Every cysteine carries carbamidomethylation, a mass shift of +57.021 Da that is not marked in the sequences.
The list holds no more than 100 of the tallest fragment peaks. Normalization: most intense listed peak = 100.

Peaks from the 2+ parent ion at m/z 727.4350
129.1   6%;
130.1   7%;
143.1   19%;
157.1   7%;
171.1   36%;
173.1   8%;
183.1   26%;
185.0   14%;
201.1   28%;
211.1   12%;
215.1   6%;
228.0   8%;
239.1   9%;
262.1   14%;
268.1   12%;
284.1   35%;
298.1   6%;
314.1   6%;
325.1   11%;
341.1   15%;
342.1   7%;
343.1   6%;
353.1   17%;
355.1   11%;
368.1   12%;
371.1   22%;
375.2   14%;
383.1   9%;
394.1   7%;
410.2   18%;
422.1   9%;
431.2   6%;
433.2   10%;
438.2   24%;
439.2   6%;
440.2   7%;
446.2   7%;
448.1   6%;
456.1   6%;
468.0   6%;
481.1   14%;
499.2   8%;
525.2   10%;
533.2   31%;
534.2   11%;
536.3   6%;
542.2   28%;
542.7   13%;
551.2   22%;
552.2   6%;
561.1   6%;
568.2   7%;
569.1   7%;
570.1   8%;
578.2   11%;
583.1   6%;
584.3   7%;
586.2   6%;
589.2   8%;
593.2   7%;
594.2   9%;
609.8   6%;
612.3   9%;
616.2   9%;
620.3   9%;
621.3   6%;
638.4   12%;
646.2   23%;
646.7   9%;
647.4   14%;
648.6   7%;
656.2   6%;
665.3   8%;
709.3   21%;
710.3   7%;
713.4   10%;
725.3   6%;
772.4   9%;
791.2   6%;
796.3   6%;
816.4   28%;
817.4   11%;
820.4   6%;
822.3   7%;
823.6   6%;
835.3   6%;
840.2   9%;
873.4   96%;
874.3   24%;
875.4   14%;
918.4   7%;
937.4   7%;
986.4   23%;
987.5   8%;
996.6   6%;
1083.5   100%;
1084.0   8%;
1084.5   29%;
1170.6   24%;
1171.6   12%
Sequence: GLLSPLGGIISAIDK - near certain, 99%
Modified residues: none; Formula: C66H116N16O20; Error: +0.2 ppm; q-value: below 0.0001; Protein: Uncharacterized protein (Tery_2648, Q111I2); Location: 93-107; Species: Trichodesmium erythraeum; Neutral mass: 1452.855 Da; Residues whose order the peaks leave open: G1-L2, G8-I9, D14-K15
Assigned peaks:
  262.1 y2
  375.2 y3
  446.2 y4
  533.2 y5
  646.2 y6
  816.4 y8
  873.4 y9
  986.4 y10
  1083.5 y11
  542.2 y11^2
  1170.6 y12
  171.1 b2
  284.1 b3
  371.1 b4
  638.4 b7
  129.1 y1-H2O
  353.1 b4-H2O
  620.3 b7-H2O
  143.1 a2
  440.2 a5
  534.2 y5+i
  817.4 y8+i
  874.3 y9+i
  987.5 y10+i
  1171.6 y12+i

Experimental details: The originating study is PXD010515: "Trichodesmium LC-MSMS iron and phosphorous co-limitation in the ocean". Sampled organism(s): Trichodesmium erythraeum IMS101. The enzyme used for digestion was trypsin. Measurements were performed with Orbitrap Fusion as the instrument. Fragments were measured at unit resolution, so match them within 0.5 m/z.